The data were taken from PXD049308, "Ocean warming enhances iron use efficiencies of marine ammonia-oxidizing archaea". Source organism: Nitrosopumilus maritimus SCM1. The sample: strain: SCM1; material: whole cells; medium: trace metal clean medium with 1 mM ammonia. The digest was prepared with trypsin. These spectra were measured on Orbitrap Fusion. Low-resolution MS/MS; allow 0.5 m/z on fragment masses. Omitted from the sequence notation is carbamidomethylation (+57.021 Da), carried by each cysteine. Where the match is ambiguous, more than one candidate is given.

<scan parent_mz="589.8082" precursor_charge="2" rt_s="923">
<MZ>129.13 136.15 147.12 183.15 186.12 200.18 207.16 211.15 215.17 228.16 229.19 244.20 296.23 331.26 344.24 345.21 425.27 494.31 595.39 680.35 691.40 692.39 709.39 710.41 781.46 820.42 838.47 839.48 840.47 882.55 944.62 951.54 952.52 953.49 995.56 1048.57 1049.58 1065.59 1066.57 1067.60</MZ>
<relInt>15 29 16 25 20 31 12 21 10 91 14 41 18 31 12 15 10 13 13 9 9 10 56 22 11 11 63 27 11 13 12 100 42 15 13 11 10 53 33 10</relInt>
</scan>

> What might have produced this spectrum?
* INLENTYSPK [secure]

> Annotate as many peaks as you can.
y1-H2O = 129.13, imm Y = 136.15, y1 = 147.12, a2 = 200.18, b2-NH3 = 211.15, b2 = 228.16, y2 = 244.20, y3 = 331.26, y4 = 494.31, y5 = 595.39, y6-H2O = 691.40, y6-NH3 = 692.39, y6 = 709.39, y6 iso1 = 710.41, y7-H2O or a7 = 820.42, y7 = 838.47, y7 iso1 = 839.48, y8 = 951.54, y8 iso1 = 952.52, y9-NH3 = 1048.57, y9 = 1065.59, y9 iso1 = 1066.57

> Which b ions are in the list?
b2.